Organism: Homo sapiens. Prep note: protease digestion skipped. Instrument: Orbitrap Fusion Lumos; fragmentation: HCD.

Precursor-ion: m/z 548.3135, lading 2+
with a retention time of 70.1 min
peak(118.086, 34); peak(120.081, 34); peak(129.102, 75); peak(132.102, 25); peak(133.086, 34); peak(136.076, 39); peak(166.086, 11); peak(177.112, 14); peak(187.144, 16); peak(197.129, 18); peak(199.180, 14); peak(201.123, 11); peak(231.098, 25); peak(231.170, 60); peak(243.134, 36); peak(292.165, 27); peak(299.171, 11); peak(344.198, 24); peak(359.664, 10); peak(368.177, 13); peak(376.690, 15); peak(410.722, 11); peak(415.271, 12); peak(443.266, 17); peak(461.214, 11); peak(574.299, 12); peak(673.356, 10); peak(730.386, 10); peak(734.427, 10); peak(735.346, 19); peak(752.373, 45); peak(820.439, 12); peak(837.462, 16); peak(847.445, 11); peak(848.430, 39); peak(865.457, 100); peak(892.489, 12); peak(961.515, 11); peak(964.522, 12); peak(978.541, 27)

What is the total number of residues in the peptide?
9 amino acid residues.

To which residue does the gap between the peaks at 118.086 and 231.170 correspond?
The peaks are 113.084 apart, matching leucine or isoleucine (L/I) with residue mass 113.084.

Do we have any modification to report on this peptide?
No modification to report.

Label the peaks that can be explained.
118.086 [y1 +V], 231.170 [y2 +L], 292.165 [b2 +YK], 752.373 [b6], 376.690 [b6^2], 865.457 [b7 +L], 978.541 [b8 +L], 735.346 [b6-NH3], 368.177 [b6-NH3^2], 847.445 [b7-H2O], 848.430 [b7-NH3], 961.515 [b8-NH3], 837.462 [a7], 299.171 [internal NAL], 461.214 [internal FQNA], 120.081 [immonium F], 136.076 [immonium Y]

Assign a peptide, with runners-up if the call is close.
YKFQNALLV, confident